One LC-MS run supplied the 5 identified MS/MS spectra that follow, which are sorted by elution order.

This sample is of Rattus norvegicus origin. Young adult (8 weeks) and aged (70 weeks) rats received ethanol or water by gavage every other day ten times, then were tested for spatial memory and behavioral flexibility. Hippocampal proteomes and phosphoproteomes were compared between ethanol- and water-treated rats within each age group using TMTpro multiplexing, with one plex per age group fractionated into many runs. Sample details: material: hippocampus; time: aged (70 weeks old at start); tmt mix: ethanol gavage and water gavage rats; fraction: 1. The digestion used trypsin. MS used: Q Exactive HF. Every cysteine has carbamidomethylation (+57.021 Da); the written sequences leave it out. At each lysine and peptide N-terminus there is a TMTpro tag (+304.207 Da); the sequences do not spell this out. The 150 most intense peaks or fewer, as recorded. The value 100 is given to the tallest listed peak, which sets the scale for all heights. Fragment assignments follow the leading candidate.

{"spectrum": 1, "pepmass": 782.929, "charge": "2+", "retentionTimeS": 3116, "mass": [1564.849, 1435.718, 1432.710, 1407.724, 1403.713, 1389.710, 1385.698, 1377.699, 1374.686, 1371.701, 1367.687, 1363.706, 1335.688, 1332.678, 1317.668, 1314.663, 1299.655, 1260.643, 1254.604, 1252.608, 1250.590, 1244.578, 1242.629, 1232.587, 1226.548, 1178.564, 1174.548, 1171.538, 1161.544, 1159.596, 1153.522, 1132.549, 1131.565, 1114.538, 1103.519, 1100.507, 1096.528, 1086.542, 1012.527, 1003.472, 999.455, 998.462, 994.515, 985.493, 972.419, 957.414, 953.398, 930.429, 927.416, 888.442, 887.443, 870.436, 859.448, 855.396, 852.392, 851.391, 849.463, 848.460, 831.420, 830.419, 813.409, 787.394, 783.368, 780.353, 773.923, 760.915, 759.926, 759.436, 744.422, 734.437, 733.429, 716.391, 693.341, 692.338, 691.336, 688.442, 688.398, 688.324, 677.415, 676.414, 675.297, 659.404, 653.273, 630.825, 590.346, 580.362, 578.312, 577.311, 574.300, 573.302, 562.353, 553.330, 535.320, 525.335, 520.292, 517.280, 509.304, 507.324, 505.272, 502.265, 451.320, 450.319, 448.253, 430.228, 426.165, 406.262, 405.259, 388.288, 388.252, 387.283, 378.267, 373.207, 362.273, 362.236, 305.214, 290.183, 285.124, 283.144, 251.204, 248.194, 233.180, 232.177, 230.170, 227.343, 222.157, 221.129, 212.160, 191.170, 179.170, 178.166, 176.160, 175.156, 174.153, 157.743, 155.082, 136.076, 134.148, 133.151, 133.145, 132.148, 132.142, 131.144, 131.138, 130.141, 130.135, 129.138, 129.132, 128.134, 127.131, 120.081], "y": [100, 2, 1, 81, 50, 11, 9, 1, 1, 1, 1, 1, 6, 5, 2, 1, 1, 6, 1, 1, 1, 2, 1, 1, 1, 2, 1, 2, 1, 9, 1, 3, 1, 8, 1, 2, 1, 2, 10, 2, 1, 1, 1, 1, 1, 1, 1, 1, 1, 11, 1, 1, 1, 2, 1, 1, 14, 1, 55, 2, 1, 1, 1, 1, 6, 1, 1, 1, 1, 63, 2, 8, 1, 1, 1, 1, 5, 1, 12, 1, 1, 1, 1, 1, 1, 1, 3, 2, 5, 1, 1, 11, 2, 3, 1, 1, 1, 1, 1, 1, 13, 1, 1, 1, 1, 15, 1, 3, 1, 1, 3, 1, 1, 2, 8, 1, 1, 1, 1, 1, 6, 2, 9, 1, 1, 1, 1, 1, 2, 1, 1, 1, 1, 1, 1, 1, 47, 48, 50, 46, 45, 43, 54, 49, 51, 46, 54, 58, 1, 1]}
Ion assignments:
120.081  imm. F
127.131  tag reporter
128.134  tag reporter
129.132  tag reporter
129.138  tag reporter
130.135  tag reporter
130.141  tag reporter
131.138  tag reporter
131.144  tag reporter
132.142  tag reporter
132.148  tag reporter
133.145  tag reporter
133.151  tag reporter
134.148  tag reporter
136.076  imm. Y
155.082  int. GP
305.214  intact tag
378.267  a1
406.262  b1
426.165  int. FYD
451.320  y1
525.335  a2
535.320  b2-18
553.330  b2
562.353  y2-18
580.362  y2
659.404  y3-18
677.415  y3
688.398  a3
716.391  b3
734.437  y4
773.923  precursor-18^2
813.409  b4-18
831.420  b4
849.463  y5
870.436  b5-18
888.442  b5
985.493  b6
994.515  y6-18
1012.527  y6
1086.542  a7
1096.528  b7-18
1114.538  b7
1159.596  y7
1564.849  precursor
Proposed peptide: TFYDGPEK
Posterior probability: 0.99
Chemical formula: C60[13C]14H111N11[15N]4O21; Share of listed intensity explained: 78%; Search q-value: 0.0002; Species: Rattus norvegicus; Residues whose order the peaks leave open: none

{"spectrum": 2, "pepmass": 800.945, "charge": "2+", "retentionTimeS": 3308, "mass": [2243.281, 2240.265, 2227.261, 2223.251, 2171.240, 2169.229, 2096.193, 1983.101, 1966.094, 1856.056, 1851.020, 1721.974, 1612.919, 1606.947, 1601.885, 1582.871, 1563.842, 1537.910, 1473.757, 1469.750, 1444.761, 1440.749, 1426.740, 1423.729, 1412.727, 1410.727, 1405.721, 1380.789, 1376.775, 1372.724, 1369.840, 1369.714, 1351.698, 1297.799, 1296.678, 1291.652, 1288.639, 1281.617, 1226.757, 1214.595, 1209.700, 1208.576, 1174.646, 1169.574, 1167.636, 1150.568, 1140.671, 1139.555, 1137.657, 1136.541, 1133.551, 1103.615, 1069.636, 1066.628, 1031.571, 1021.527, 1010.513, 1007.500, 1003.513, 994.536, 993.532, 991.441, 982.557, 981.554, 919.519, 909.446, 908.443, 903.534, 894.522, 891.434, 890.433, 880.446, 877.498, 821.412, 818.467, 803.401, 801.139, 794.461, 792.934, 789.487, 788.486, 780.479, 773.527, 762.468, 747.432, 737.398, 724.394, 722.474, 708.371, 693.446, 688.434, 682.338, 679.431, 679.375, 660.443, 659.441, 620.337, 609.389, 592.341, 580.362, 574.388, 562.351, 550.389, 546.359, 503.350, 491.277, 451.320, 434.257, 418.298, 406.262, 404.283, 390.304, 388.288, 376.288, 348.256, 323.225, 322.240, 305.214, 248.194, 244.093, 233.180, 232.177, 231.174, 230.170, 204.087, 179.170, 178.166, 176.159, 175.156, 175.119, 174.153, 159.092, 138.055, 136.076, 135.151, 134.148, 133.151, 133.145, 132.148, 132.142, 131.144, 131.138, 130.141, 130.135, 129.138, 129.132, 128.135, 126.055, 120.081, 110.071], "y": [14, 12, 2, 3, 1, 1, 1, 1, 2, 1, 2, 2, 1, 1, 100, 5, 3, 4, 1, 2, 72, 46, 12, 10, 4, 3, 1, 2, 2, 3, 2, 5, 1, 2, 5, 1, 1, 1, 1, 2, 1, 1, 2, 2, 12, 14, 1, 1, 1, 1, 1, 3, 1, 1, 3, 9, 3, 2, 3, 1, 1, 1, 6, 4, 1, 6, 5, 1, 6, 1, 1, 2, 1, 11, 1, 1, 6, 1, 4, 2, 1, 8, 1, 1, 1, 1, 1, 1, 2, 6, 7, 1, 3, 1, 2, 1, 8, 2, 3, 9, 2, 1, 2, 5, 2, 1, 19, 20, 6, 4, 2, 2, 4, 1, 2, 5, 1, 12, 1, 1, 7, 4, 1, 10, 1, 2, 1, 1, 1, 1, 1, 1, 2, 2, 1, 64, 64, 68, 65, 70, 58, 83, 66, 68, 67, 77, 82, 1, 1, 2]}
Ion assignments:
128.135  tag reporter
129.132  tag reporter
129.138  tag reporter
130.135  tag reporter
130.141  tag reporter
131.138  tag reporter
131.144  tag reporter
132.142  tag reporter
132.148  tag reporter
133.145  tag reporter
133.151  tag reporter
134.148  tag reporter
135.151  tag reporter
159.092  imm. W
305.214  intact tag
406.262  a1
434.257  b1
451.320  y1
491.277  y6^2
562.351  y2-18
580.362  y2
592.341  a2
620.337  b2
679.375  a3
693.446  y3
762.468  y4-18
780.479  y4
803.401  b4-18
821.412  b4
877.498  y5-17
880.446  a5
890.433  b5-18
894.522  y5
908.443  b5
981.554  y6
993.532  a6
1003.513  b6-18
1021.527  b6
1133.551  b7-17
1150.568  b7
1167.636  y7
Proposed peptide: EWSNSLEK
Posterior probability: 0.99
Chemical formula: C59[13C]14H115N13[15N]4O22; Share of listed intensity explained: 67%; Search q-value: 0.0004; Species: Rattus norvegicus; Residues whose order the peaks leave open: none

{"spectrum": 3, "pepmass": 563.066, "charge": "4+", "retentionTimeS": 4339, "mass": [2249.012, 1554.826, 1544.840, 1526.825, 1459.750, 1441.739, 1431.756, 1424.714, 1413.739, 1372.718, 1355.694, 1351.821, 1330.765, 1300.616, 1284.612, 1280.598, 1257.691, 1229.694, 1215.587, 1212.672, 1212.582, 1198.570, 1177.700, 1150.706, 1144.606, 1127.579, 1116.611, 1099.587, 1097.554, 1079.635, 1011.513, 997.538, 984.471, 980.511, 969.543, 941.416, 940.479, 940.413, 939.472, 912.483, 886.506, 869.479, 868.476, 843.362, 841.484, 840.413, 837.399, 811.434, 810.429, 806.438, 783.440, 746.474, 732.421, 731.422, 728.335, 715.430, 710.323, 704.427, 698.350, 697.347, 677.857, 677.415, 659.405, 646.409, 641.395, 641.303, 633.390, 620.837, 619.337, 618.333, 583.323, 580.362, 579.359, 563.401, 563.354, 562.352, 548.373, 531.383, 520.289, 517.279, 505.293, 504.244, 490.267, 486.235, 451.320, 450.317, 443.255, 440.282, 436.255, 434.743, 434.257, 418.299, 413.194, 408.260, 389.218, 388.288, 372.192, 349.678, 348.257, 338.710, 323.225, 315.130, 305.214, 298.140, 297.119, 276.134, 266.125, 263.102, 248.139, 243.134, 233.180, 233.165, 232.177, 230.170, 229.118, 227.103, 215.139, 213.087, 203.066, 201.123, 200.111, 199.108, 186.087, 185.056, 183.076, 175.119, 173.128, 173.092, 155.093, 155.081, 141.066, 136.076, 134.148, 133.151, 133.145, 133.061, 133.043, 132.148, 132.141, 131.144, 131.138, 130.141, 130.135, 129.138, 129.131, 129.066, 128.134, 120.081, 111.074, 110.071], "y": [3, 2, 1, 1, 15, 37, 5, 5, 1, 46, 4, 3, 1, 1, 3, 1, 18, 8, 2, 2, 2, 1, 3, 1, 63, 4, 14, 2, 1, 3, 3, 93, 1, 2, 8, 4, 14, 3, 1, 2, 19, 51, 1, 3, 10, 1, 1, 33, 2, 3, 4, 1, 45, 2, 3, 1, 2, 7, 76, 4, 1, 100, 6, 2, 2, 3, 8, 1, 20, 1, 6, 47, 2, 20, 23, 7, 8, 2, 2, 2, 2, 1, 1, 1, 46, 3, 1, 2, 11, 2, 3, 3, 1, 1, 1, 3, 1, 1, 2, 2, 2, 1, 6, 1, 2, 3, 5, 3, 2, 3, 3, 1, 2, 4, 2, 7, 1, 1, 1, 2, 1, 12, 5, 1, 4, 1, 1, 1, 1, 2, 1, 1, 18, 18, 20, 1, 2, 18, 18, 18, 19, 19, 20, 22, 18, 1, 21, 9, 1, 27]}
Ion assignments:
110.071  imm. H
111.074  imm. H 13C
120.081  imm. F
128.134  tag reporter
129.131  tag reporter
129.138  tag reporter
130.135  tag reporter
130.141  tag reporter
131.138  tag reporter
131.144  tag reporter
132.141  tag reporter
132.148  tag reporter
133.145  tag reporter
133.151  tag reporter
134.148  tag reporter
173.128  int. SL-28
185.056  int. DS-18
186.087  int. AN
199.108  int. PE-28
200.111  int. PE-28 13C
201.123  int. SL
203.066  int. DS
227.103  int. PE
229.118  int. ID
248.139  int. QF-28
266.125  int. HQ
276.134  int. QF
305.214  intact tag
389.218  int. QFI
413.194  int. HQF
434.257  b1
451.320  y1
490.267  b6-18^2
504.244  int. QFID
505.293  b2
562.352  y2-18
580.362  y2
619.337  b3
620.837  b8-17^2
659.405  y3-18
677.415  y3
677.857  b9-18^2
704.427  a4
732.421  b4
841.484  a5
869.479  b5
969.543  a6
980.511  b6-17
997.538  b6
1116.611  a7
1127.579  b7-17
1144.606  b7
1229.694  a8
1257.691  b8
1355.694  b9-17
1372.718  b9
1431.756  a10
1441.739  b10-18
1459.750  b10
1554.826  b11-18
Proposed peptide: EANIHQFIDSLPEK
Posterior probability: 0.99
Chemical formula: C89[13C]14H163N21[15N]4O30; Share of listed intensity explained: 72%; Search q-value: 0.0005; Residues whose order the peaks leave open: none

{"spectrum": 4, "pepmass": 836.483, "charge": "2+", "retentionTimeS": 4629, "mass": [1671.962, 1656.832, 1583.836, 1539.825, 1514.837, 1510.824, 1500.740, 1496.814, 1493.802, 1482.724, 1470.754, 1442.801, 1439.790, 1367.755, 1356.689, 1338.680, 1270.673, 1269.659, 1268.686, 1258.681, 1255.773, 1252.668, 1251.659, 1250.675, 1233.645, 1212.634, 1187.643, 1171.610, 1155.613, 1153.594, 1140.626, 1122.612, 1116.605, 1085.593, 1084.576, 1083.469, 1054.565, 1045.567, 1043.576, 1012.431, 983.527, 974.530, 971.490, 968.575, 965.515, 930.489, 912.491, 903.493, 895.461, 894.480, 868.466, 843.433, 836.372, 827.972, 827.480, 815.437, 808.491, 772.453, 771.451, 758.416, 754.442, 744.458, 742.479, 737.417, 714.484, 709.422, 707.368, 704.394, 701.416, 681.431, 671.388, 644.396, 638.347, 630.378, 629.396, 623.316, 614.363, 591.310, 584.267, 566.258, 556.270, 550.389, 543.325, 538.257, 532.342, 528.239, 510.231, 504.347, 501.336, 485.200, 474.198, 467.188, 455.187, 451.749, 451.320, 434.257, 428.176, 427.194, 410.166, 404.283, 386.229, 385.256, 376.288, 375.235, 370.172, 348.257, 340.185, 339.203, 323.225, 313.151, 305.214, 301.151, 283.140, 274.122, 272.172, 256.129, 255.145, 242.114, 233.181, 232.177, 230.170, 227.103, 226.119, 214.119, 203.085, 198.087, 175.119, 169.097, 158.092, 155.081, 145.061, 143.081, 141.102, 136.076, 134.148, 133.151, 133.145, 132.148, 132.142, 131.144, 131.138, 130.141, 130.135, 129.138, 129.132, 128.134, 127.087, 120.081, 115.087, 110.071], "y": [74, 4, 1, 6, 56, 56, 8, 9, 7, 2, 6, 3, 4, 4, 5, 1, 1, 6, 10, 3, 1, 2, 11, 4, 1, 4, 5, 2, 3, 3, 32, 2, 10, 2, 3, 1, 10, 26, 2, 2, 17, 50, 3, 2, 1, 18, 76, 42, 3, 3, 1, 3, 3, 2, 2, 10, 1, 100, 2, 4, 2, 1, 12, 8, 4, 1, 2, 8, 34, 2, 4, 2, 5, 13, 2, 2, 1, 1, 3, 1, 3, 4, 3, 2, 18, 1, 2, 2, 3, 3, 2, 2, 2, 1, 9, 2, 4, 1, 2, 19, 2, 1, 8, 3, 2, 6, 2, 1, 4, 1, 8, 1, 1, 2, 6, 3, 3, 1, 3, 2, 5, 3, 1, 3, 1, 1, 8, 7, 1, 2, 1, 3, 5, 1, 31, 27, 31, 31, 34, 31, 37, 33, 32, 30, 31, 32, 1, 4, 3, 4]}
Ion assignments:
128.134  tag reporter
129.132  tag reporter
129.138  tag reporter
130.135  tag reporter
130.141  tag reporter
131.138  tag reporter
131.144  tag reporter
132.142  tag reporter
132.148  tag reporter
133.145  tag reporter
133.151  tag reporter
134.148  tag reporter
158.092  y1-17
175.119  y1
305.214  intact tag
339.203  int. QPI
340.185  int. IPE
375.235  y3
376.288  a1
404.283  b1
504.347  a2
532.342  b2
591.310  y5
629.396  b3
704.394  y6
714.484  a4
742.479  b4
827.480  precursor-18^2
930.489  y8
968.575  b6
1043.576  y9
1122.612  y10-18
1140.626  y10
1250.675  y11-18
1251.659  y11-17
1252.668  y11-17 13C
1268.686  y11
1671.962  precursor
Proposed peptide: VQPIPELSELSR
Posterior probability: 0.99
Chemical formula: C68[13C]7H127N17[15N]2O23; Share of listed intensity explained: 44%; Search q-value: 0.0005; Species: Rattus norvegicus; Residues whose order the peaks leave open: P5-E6, S8-E9, L10-S11

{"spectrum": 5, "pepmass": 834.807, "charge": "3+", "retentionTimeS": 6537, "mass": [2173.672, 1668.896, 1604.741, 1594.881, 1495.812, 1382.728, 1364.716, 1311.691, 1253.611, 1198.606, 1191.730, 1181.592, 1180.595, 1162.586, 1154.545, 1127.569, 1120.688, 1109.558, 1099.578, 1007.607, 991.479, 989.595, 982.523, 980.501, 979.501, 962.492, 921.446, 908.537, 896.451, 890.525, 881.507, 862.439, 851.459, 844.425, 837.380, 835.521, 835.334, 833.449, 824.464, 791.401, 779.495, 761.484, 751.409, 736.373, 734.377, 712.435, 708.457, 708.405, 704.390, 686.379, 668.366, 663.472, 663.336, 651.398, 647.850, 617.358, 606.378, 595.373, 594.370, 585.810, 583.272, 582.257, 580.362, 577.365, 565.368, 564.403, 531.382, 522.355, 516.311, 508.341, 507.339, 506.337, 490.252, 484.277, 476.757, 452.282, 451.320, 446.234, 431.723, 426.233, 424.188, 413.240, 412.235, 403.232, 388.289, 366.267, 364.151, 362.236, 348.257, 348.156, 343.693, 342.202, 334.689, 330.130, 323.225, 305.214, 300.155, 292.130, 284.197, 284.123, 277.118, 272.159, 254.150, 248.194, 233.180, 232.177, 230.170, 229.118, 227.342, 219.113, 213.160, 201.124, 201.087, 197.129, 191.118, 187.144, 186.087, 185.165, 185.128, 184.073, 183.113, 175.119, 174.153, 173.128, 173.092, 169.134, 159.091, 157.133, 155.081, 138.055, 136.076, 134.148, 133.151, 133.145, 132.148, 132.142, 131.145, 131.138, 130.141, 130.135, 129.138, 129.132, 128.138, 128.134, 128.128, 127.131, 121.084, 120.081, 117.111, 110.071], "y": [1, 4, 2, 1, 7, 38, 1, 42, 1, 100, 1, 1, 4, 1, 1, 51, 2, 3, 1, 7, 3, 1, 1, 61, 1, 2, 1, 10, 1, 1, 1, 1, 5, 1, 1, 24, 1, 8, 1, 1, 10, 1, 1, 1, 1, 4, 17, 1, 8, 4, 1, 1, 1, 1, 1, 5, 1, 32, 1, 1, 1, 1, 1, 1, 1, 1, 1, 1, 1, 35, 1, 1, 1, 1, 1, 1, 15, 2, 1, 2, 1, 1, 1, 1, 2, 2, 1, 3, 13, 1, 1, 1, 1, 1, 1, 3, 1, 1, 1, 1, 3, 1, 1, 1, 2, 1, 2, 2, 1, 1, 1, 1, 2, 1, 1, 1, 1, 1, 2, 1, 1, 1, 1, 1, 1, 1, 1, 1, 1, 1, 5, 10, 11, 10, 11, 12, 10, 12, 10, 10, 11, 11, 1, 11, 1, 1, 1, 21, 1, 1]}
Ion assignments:
120.081  imm. F
121.084  imm. F 13C
127.131  tag reporter
128.128  tag reporter
128.134  tag reporter
128.138  tag reporter
129.132  tag reporter
129.138  tag reporter
130.135  tag reporter
130.141  tag reporter
131.138  tag reporter
131.145  tag reporter
132.142  tag reporter
132.148  tag reporter
133.145  tag reporter
133.151  tag reporter
134.148  tag reporter
155.081  int. PG
157.133  int. AL-28
173.092  int. EA-28
173.128  int. LS-28
183.113  int. LS-18
185.128  int. AL
185.165  int. IV-28
191.118  int. FA-28
201.087  int. EA
201.124  int. LS
213.160  int. IV
219.113  int. FA
229.118  int. VE
254.150  int. ALS-18
272.159  int. ALS
277.118  int. FE
284.197  int. AIV
300.155  int. VEA
305.214  intact tag
342.202  int. IVE
348.156  int. EFA
362.236  b1
364.151  int. SFE
403.232  int. FALA
413.240  int. AIVE
424.188  int. FEF
451.320  y1
508.341  y2
516.311  b3
577.365  y3-18
595.373  y3
617.358  b4
686.379  b5-18
704.390  b5
708.457  y4
761.484  y5-18
779.495  y5
851.459  b6
890.525  y6-18
908.537  y6
962.492  b7-18
980.501  b7
989.595  y7-18
1007.607  y7
1099.578  a8
1109.558  b8-18
1120.688  y8
1127.569  b8
1180.595  b9-18
1181.592  b9-18 13C
1191.730  y9
1198.606  b9
1311.691  b10
1364.716  b11-18
1382.728  b11
1495.812  b12
1594.881  b13
Proposed peptide: GPGTSFEFALAIVEALSGK
Posterior probability: 0.99
Chemical formula: C103[13C]14H186N22[15N]4O33; Share of listed intensity explained: 84%; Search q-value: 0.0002; Species: Rattus norvegicus; Residues whose order the peaks leave open: P2-G3